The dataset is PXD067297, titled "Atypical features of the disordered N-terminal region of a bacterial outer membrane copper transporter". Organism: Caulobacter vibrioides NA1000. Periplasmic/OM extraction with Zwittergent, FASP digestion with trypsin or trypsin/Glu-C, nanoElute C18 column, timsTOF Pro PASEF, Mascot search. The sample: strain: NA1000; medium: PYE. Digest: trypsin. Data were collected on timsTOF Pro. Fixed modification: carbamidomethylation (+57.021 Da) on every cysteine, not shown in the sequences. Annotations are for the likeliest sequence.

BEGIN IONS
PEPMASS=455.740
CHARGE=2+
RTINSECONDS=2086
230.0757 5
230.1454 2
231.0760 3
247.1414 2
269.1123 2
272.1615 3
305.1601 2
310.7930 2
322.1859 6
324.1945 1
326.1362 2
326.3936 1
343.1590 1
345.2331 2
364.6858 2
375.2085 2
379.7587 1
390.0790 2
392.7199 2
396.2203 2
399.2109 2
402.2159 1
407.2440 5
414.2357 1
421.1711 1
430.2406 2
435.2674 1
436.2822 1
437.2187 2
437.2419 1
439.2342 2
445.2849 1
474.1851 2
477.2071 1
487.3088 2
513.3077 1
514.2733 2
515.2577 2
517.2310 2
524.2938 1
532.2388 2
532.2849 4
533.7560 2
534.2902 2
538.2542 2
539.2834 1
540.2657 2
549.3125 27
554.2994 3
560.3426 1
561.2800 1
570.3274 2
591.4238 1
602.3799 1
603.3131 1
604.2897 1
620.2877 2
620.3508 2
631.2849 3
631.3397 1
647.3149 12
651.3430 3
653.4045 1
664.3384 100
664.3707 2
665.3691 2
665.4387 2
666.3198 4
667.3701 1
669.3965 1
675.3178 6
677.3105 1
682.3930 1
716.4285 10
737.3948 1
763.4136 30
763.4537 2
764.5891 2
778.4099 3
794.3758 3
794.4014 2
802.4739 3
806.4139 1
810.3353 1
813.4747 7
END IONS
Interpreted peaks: 322.1859 y2 +FR, 435.2674 y3 +I, 549.3125 y4 +N, 664.3384 y5 +D, 763.4136 y6 +V, 247.1414 b2 +FV, 305.1601 y2-NH3, 532.2849 y4-NH3, 647.3149 y5-NH3, 230.0757 int DN, 343.1590 int DNI
What it could be:
1. FVDNIFR | 99%
Molecular formula: C43H63N11O11
Theoretical neutral mass: 909.4709 Da
Bond coverage: 5 of 6
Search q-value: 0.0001
From protein: ATP synthase subunit beta (atpD, Q9A2V9)
Residues: 316-322
Cleavage: one end was not made by the enzyme
Order taken from the database: F6-R7